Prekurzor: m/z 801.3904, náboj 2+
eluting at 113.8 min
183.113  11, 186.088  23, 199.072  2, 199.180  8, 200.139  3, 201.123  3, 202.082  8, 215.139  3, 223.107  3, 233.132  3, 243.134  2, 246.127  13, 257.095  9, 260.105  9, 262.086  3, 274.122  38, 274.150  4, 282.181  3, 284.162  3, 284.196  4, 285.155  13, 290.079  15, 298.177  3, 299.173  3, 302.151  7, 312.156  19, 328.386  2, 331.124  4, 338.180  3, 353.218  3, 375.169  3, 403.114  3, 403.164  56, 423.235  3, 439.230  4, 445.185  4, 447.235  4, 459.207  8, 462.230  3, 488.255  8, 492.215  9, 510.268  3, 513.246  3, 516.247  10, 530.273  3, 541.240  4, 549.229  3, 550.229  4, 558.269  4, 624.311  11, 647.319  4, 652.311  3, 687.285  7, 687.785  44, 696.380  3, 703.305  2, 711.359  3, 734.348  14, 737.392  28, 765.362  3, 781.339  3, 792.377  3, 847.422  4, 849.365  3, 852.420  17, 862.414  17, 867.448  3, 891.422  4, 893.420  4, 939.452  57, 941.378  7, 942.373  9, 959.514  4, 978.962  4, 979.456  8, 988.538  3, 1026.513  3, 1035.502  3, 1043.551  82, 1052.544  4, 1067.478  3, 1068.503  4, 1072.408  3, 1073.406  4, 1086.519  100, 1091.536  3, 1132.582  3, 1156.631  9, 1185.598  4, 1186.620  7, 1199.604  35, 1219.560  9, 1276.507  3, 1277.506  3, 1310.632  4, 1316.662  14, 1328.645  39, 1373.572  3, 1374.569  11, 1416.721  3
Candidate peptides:
- LC[+57.0215]Q[+0.9840]IFSDLNATYR | 99%
Calculated mass: 1600.7555 Da
Error: +6.7 ppm
Share of listed intensity explained: 49%
Species: Homo sapiens
Neutral mass: 1600.766 Da
Matched peaks:
- y9, 1086.519
- y8, 939.452
- b3, 403.164
- y11, 1328.645
- b2, 274.122
- y10, 1199.604
- y6, 737.392
- NA internal, 186.088
- y7, 852.420
- C[+57.0215]Q[+0.9840] internal, 290.079
- a2, 246.127
- y5, 624.311
- b4, 516.247
- a4, 488.255
- y9-H2O, 1068.503
- C[+57.0215]Q[+0.9840]IF internal, 550.229
- y3, 439.230
- y11-H2O, 1310.632
- C[+57.0215]Q[+0.9840]-CO internal, 262.086
- Q[+0.9840]I-CO internal, 215.139
- y4, 510.268
- LNA internal, 299.173
- y2, 338.180
- precursor-H2O++, 792.377
- a3, 375.169
- Q[+0.9840]I internal, 243.134

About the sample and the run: Species sampled: Homo sapiens. Conditions of this sample: run type: fraction series; material: cell lysate tryptic digest; method: 2D SCX-RP UHPLC-MS/MS, long gradients; fraction: SCX 20 mM salt step. The protein sample was treated with trypsin for digestion. Tandem mass spectra were obtained by HCD.